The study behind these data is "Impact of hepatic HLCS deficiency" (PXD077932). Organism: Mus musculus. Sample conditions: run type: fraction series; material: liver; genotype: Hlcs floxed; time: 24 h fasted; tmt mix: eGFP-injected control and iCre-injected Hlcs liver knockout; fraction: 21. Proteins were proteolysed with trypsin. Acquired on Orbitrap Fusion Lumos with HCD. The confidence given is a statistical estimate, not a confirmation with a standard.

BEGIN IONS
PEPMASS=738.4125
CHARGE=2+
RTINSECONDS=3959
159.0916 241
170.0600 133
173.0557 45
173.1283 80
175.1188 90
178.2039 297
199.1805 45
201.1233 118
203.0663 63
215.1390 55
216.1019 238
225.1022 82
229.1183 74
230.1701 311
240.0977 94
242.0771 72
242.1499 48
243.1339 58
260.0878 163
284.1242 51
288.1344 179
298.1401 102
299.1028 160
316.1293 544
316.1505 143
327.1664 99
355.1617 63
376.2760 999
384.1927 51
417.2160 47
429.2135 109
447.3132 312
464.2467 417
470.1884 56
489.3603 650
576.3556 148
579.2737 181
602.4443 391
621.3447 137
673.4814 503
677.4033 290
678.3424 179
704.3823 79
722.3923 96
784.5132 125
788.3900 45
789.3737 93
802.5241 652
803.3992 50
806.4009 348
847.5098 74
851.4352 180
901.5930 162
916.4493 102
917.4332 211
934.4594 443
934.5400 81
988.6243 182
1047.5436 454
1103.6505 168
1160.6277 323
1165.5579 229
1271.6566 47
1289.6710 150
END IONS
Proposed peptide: GDSLDSVEALIK[+229.1629] - 50%; GDSLDSVEALLK[+229.1629] - 50%
Neutral mass: 1474.810 Da
Assigned peaks for the leading candidate: y1+ at 376.28, y2+ at 489.36, y3+ at 602.44, y4+ at 673.48, y5+ at 802.52, y6+ at 901.59, y7+ at 988.62, y8+ at 1103.65, b2+ at 173.06, b3+ at 260.09, y5-H2O+ at 784.51, b3-H2O+ at 242.08, b4-H2O+ at 355.16, b5-H2O+ at 470.19, int(DSL-H2O) at 298.14, int(DSL) at 316.15, intact tag at 230.17